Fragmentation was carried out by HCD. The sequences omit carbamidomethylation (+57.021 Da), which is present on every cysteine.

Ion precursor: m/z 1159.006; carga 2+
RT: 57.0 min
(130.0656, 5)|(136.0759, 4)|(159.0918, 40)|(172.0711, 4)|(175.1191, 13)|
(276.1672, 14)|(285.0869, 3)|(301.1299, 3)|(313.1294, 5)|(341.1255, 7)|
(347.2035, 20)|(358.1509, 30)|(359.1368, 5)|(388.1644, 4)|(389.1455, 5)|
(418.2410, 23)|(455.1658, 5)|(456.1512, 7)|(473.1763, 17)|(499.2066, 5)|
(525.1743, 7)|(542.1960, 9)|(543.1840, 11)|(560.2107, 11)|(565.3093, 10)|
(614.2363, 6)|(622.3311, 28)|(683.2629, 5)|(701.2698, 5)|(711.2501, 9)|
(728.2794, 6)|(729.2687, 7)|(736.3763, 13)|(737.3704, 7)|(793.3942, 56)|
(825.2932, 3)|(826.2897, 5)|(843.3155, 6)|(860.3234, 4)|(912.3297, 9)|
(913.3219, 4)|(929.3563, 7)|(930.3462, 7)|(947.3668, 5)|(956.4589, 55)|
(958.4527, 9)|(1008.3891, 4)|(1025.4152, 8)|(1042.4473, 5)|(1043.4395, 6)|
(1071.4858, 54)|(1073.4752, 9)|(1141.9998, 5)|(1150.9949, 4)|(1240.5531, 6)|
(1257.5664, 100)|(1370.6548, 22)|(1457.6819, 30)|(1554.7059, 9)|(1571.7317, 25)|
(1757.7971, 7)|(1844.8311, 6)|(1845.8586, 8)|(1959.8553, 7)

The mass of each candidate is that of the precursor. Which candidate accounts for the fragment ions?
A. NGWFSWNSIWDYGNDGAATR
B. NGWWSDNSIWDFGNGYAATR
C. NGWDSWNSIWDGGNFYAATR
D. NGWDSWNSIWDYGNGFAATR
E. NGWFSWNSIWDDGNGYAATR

The answer is NGWDSWNSIWDYGNGFAATR, option D. The counts of b and y ions that match are 8 for A, 16 for B, 20 for C, 23 for D and 8 for E.

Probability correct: 0.99
Labelled peaks: 175.1191 -> y1, 276.1672 -> y2, 347.2035 -> y3, 418.2410 -> y4, 565.3093 -> y5, 622.3311 -> y6, 736.3763 -> y7, 793.3942 -> y8, 956.4589 -> y9, 1071.4858 -> y10, 1257.5664 -> y11, 1370.6548 -> y12, 1457.6819 -> y13, 1571.7317 -> y14, 1757.7971 -> y15, 1844.8311 -> y16, 1959.8553 -> y17, 1073.4752 -> y18^2, 172.0711 -> b2, 358.1509 -> b3, 473.1763 -> b4, 560.2107 -> b5, 947.3668 -> b8, 1554.7059 -> y14-17, 341.1255 -> b3-17, 455.1658 -> b4-18, 456.1512 -> b4-17, 542.1960 -> b5-18, 543.1840 -> b5-17, 728.2794 -> b6-18, 729.2687 -> b6-17, 929.3563 -> b8-18, 930.3462 -> b8-17, 1042.4473 -> b9-18, 301.1299 -> int WN, 359.1368 -> int GWD, 388.1644 -> int SWN, 389.1455 -> int WDS, 136.0759 -> imm. Y, 159.0918 -> imm. W